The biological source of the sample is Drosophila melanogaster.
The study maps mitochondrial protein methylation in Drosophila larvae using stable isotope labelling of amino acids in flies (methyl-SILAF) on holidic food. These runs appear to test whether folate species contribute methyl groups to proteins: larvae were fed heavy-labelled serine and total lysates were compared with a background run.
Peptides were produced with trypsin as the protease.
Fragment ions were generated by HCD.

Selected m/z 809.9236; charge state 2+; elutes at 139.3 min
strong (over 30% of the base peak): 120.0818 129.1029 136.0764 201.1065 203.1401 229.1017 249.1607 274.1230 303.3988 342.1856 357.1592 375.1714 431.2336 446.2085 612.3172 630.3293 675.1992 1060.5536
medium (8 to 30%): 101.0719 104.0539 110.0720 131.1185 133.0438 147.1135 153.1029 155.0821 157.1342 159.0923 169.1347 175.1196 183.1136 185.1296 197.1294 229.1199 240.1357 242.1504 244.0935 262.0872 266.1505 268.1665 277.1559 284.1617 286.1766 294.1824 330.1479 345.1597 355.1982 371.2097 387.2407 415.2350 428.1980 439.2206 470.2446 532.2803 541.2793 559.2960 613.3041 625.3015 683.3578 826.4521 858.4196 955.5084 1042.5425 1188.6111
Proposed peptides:
#1 IC(cam)TIAPGLFNTPMLA [very strong, 98%]
Modified residues: carbamidomethylation on C2 | Formula: C73H119N17O20S2 | Calculated mass: 1617.8259 Da | Mass error: +4.2 ppm | Explained intensity: 45% | Backbone bonds with an ion: 7 of 14 | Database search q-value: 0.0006 | Source protein: 3-hydroxyacyl-CoA dehydrogenase type-2 (scu, O18404) | Neutral mass: 1617.833 Da | Termini: one end was not made by the enzyme | Residues whose order the peaks leave open: I1-C2, I4-A5, P6-L8, F9-N10, P12-M13, L14-A15
Fragment matches: 104.0539 is immonium M | 120.0818 is immonium F | 133.0438 is immonium C(cam) | 185.1296 is y2-18 | 203.1401 is y2 | 268.1665 is PGL internal | 274.1230 is b2 | 286.1766 is TIA internal | 330.1479 is TPM internal | 342.1856 is PML internal | 357.1592 is b3-18 | 375.1714 is b3 | 415.2350 is PGLF internal | 431.2336 is y4 | 446.2085 is C(cam)TIA internal | 470.2446 is b4-18 | 532.2803 is y5 | 541.2793 is b5-18 | 559.2960 is b5 | 630.3293 is PGLFNT internal | 826.4521 is b8 | 955.5084 is b9-18 | 1042.5425 is y10-18 | 1060.5536 is y10 | 1188.6111 is b11